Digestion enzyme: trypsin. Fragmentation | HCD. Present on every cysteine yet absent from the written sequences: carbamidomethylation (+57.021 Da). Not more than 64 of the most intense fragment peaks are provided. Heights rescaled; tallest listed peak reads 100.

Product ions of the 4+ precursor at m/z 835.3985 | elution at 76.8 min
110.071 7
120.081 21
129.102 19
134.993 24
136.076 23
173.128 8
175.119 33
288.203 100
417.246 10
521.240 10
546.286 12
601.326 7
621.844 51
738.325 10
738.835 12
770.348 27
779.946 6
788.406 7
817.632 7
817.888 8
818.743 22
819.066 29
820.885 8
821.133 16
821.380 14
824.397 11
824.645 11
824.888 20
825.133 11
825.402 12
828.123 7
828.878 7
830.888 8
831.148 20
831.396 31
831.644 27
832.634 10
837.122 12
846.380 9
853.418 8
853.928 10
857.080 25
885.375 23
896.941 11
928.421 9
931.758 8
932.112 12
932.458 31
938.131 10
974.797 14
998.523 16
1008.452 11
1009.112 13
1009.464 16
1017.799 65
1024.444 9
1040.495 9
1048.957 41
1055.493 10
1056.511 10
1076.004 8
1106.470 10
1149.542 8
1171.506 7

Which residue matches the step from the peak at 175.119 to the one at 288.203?
With a residue mass of 113.084, leucine or isoleucine (L/I) matches the gap of 113.084.

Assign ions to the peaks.
175.119 y1, 288.203 y2, 417.246 y3, 546.286 y4, 788.406 y6, 621.844 y10++, 853.418 y14++, 896.941 y15++, 932.458 y16++, 1040.495 y18++, 1076.004 y19++, 1149.542 y20++, 818.743 y21+++, 857.080 y22+++, 770.348 b6, 885.375 b7, 521.240 b8++, 738.325 b12++, 1048.957 b18++, 931.758 b24+++, 974.797 b25+++, 1017.799 b26+++, 1055.493 b27+++, 998.523 y8-NH3, 1024.444 b8-NH3, 1171.506 b9-NH3, 830.888 parent-H2O++++, 831.148 parent-NH3++++, 120.081 imm. F, 136.076 imm. Y, 831.396 parent-NH3++++ iso1, 831.644 parent-NH3++++ iso2

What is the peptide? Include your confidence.
[Gln->pyro-Glu]-QMRELEDRFASEASGYQDNIARLEEEIR (prob. 99%)

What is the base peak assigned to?
What appears at m/z 288.203 is y2, namely the last 2 residues (IR), charge 1+.